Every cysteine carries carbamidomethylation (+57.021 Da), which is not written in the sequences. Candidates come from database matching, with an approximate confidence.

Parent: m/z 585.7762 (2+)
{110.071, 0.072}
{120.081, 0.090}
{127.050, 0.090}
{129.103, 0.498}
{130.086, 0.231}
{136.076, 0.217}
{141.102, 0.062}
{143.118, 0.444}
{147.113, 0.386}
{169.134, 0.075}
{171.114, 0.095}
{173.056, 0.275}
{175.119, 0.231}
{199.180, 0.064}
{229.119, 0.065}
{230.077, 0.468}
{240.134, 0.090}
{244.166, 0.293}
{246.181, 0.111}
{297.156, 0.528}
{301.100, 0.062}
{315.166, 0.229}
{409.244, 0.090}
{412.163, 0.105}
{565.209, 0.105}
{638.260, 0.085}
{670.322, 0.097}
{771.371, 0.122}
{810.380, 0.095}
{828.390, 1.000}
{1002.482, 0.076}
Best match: GDGLGTCTYVK 99%
Elemental formula: C49H79N13O18S; Mass error: -0.7 ppm; Intensity explained: 64%; Bonds covered: 8 of 10; Protein match: Peptidyl-prolyl cis-trans isomerase (LOC101255071, A0A3Q7J7T9); Measured neutral mass: 1169.538 Da; Residues the ladder does not order: G1-D2, C7-T8
Explained peaks:
y7+ 828.390
y1-H2O+ 129.103
b3+ 230.077
GL-CO internal 143.118
y1+ 147.113
b2+ 173.056
y1-NH3+ 130.086
immonium Y 136.076
y6+ 771.371
y2+ 246.181
y5+ 670.322
GL internal 171.114
y7-H2O+ 810.380
y3+ 409.244

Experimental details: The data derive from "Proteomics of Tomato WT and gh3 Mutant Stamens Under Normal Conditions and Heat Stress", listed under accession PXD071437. Derived from Solanum lycopersicum. Conditions of this sample: strain: Micro-Tom; material: stamens from 10 mm floral buds. Proteins were digested with trypsin. Spectra from Q Exactive.